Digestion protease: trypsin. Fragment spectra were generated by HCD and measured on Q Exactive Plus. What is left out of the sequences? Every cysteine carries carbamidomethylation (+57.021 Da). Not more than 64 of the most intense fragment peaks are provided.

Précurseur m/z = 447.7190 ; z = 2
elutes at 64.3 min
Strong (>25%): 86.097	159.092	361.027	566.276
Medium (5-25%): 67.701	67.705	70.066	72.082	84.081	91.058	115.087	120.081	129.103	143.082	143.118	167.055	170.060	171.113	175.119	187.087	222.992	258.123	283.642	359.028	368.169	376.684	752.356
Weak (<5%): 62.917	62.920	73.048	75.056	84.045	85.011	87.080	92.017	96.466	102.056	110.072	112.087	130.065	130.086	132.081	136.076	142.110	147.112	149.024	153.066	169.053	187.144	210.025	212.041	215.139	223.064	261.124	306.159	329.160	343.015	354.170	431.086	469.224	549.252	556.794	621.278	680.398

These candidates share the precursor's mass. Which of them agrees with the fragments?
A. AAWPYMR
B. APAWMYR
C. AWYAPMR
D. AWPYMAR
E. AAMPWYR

Answer: A, AAWPYMR. Matching the b and y ions to the spectrum gives 9 for A, 2 for B, 3 for C, 2 for D and 4 for E.

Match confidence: probable
Ion assignments:
m/z 70.066: imm. P
m/z 112.087: imm. R-NH3
m/z 115.087: a2
m/z 136.076: imm. Y
m/z 143.082: b2
m/z 159.092: imm. W
m/z 175.119: y1
m/z 258.123: internal-AW
m/z 261.124: internal-PY
m/z 283.642: y4^2
m/z 306.159: y2
m/z 329.160: b3
m/z 368.169: y5-NH3^2
m/z 376.684: y5^2
m/z 469.224: y3
m/z 549.252: y4-NH3
m/z 566.276: y4
m/z 752.356: y5